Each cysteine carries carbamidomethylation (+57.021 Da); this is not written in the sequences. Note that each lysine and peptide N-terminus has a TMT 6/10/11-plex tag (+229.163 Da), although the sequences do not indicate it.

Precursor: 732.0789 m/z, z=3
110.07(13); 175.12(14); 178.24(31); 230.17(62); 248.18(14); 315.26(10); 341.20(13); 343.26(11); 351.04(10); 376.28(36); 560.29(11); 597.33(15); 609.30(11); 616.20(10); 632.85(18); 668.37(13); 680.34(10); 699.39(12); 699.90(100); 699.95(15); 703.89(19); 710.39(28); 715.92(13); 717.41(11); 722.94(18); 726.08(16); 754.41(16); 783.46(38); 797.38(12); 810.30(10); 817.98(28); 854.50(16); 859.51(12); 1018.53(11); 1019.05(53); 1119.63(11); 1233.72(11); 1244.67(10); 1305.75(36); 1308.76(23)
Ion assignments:
y1 175.12
y8 859.51
y13(2+) 817.98
b3 560.29
b6(2+) 597.33
b7(2+) 632.85
b8(2+) 668.37
b9(2+) 703.89
b10(2+) 754.41
precursor-H2O(3+) 726.08
whole tag 230.17
Peptide call: SQDKEFAAATIQTIGR, 90%
PTMs: only the fixed ones
Error: -0.5 ppm
Matched intensity: 27%
Cleavages seen: 7 of 15
Source protein: AP-3 complex subunit beta (AP3B1, A0ABI7Y2X3)
Position in protein: 441-456
Organism: Felis catus
Neutral mass: 2193.215 Da
Stretches of unproven order: S1-D3, K4-F6, I11-G15

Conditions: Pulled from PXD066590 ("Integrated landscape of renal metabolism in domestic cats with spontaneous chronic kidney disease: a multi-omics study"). Sample source (organism): Felis catus. The sample: material: kidney medulla. Proteins were proteolysed with trypsin. The measurements were made on Orbitrap Fusion Lumos.